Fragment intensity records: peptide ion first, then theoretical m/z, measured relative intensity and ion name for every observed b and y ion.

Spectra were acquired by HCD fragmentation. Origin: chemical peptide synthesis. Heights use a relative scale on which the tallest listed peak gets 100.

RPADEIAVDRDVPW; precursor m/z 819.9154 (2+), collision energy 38
205.097 14 y1
254.161 9 b2
302.150 100 y2
325.198 6 b3
377.198 3 b7++
401.218 2 y3
440.225 63 b4
562.296 11 b10++
569.268 15 b5
619.810 82 b11++
669.344 8 b12++
672.346 35 y5
682.352 11 b6
717.870 8 b13++
753.389 18 b7
787.373 4 y6
852.457 12 b8
886.442 3 y7
957.479 10 y8
967.484 27 b9
1070.563 10 y9
1199.605 22 y10
1314.632 5 y11
1385.670 5 y12
1482.722 14 y13

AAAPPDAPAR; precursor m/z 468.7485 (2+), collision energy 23
143.081 4 b2
214.119 6 b3
311.171 2 b4
313.666 1 y6++
362.193 100 y7++
397.711 17 y8++
626.326 9 y6
723.378 12 y7
794.416 2 y8

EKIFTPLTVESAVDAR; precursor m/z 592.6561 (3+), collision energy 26
175.119 2 y1
230.629 1 y4++
246.156 35 y2
258.145 5 b2
309.664 3 y6++
358.703 9 b6++
361.183 23 y3
371.229 5 b3
415.245 2 b7++
423.719 7 y8++
460.251 39 y4
465.768 8 b8++
474.243 1 y9++
518.297 9 b4
531.289 33 y5
579.312 13 y11++
579.824 10 b10++
618.321 100 y6
623.340 5 b11++
629.836 4 y12++
716.398 2 b6
747.363 97 y7
829.482 17 b7
846.432 27 y8
930.529 23 b8
947.479 22 y9
1029.598 11 b9
1060.563 2 y10
1158.641 5 b10

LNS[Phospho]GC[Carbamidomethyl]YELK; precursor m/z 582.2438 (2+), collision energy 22
147.113 40 y1
228.134 70 b2
260.197 59 y2
389.239 23 y3
395.133 30 b3
525.702 62 y8++
552.303 28 y4
612.185 9 b5
712.333 10 y5
769.355 48 y6
775.248 4 b6
904.291 24 b7
936.353 100 y7
1017.375 16 b8
1050.396 47 y8

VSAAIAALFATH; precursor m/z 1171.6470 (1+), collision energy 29
156.077 28 y1
257.124 30 y2
258.145 3 b3
328.162 35 y3
329.182 24 b4
442.266 19 b5
475.230 94 y4
513.303 35 b6
584.340 100 b7
588.314 61 y5
659.351 46 y6
697.424 56 b8
730.388 44 y7
843.472 9 y8
844.493 41 b9
914.509 8 y9
915.530 26 b10
985.547 8 y10
1016.578 15 b11

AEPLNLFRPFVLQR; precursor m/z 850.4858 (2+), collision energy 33
175.119 29 y1
201.087 5 b2
298.140 6 b3
303.178 2 y2
416.262 3 y3
458.280 2 y7++
525.267 2 b5
588.356 2 y9++
638.351 3 b6
645.378 2 y10++
750.446 100 y12++
759.451 19 y6
941.520 5 b8
1284.710 2 b11
1397.794 3 b12
1525.853 9 b13

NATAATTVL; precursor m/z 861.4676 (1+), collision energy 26
186.087 20 b2
358.172 31 b4
429.209 100 b5
530.257 78 b6
631.305 40 b7
730.373 56 b8

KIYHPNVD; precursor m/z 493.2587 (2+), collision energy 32
134.045 16 y1
233.113 16 y2
242.186 4 b2
347.156 4 y3
377.206 100 b6++
405.250 7 b3
426.740 23 b7++
444.209 93 y4
542.309 81 b4
581.268 12 y5
744.331 19 y6
753.404 19 b6
857.415 25 y7

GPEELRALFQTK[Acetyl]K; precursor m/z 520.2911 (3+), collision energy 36
147.113 20 y1
155.081 31 b2
284.124 6 b3
317.218 29 y2
418.266 26 y3
517.311 8 y8++
546.325 9 y4
573.853 41 y9++
638.375 46 y10++
682.352 2 b6
693.393 18 y5
702.896 100 y11++
751.422 3 y12++
753.389 7 b7
806.477 5 y6
866.473 8 b8
877.514 7 y7

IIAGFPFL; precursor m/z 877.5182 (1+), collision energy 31
227.175 12 b2
279.170 20 y2
298.213 3 b3
355.234 15 b4
376.223 100 y3
502.302 5 b5
523.292 9 y4
599.355 3 b6
746.424 2 b7

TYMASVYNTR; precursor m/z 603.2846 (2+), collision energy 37
175.119 17 y1
265.118 56 b2
276.167 6 y2
390.210 6 y3
396.159 6 b3
553.273 28 y4
652.341 18 y5
739.373 55 y6
810.410 81 y7
941.451 100 y8
1104.514 2 y9

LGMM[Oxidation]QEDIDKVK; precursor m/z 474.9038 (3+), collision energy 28
147.113 11 y1
171.113 8 b2
246.181 8 y2
301.697 6 y5++
302.153 4 b3
359.211 3 y6++
374.276 10 y3
449.189 7 b4
487.761 1 y8++
489.303 24 y4
561.279 27 y9++
577.247 7 b5
602.387 15 y5
626.799 21 y10++
655.310 100 y11++
717.414 17 y6
821.317 12 b7
846.457 9 y7
974.515 7 y8
1121.551 1 y9

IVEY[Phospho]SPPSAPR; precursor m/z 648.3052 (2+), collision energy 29
175.119 2 y1
213.160 40 b2
272.172 22 y2
312.677 25 y6++
342.202 13 b3
343.209 10 y3
356.193 2 y7++
430.241 8 y4
527.294 34 y5
542.229 27 y9++
585.232 12 b4
591.763 29 y10++
624.346 100 y6
672.264 7 b5
711.378 50 y7
954.408 49 y8
1083.451 75 y9
1182.519 8 y10

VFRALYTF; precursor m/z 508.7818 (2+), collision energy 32
166.086 100 y1
247.144 2 b2
267.134 48 y2
403.245 18 b3
426.242 5 b7++
430.197 1 y3
474.282 12 b4
587.366 55 b5
750.430 97 b6
770.420 12 y6
851.477 38 b7
917.488 12 y7